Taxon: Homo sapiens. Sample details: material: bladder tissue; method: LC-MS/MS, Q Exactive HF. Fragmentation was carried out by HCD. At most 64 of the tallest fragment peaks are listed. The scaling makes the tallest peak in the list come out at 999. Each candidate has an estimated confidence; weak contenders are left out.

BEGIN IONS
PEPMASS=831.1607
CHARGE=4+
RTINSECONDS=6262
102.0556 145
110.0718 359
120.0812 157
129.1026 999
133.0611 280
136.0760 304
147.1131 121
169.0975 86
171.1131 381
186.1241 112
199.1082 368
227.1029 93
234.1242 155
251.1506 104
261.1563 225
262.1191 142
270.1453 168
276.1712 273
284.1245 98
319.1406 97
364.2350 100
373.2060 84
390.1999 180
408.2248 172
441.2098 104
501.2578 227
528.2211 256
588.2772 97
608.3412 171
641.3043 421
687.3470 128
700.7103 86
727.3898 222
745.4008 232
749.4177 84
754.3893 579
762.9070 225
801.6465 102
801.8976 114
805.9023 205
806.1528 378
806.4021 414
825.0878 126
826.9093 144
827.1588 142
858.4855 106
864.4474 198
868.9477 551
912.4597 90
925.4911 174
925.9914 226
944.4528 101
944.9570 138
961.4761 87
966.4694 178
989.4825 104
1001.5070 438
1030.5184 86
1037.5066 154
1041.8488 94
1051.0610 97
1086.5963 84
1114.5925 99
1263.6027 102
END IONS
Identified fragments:
y1 133.0611
y2 261.1563
y3 408.2248
y5 608.3412
y6 745.4008
y6^2 373.2060
y7 858.4855
y9 1086.5963
y17^2 989.4825
y28^3 1041.8488
y29^4 805.9023
b2 199.1082
b3 270.1453
b5 441.2098
b6 588.2772
b7 687.3470
b10 1030.5184
b18^2 944.4528
y6-H2O 727.3898
b16-H2O^2 806.4021
a2 171.1131
prec-NH3^4 826.9093
GNF internal 319.1406
LLH internal 364.2350
immonium E 102.0556
immonium H 110.0718
immonium F 120.0812
immonium Y 136.0760
y29^4 isotope 806.1528
prec-NH3^4 isotope 827.1588
b18^2 isotope 944.9570
Peptide call: TPAGNFVTLEEGKGDLEEYGQDLLHTVFKN
Conf.: 0.99
PTMs: none
Elemental formula: C148H225N37O50
Calculated mass: 3320.6201 Da
Precursor mass error: -1.9 ppm
Intensity explained: 45%
Cleavages seen: 16 of 29
Measured neutral mass: 3320.614 Da
Likely interfering peptide: NFEHLIPDAPELIHDFLVNEK [z=3] - y1 147.1131, b2 262.1191, y3 390.1999, b4 528.2211, b5 641.3043, y6 749.4177, b6 754.3893, y7 864.4474, b8 966.4694, y8 1001.5070, b9 1037.5066, y9 1114.5925, b11 1263.6027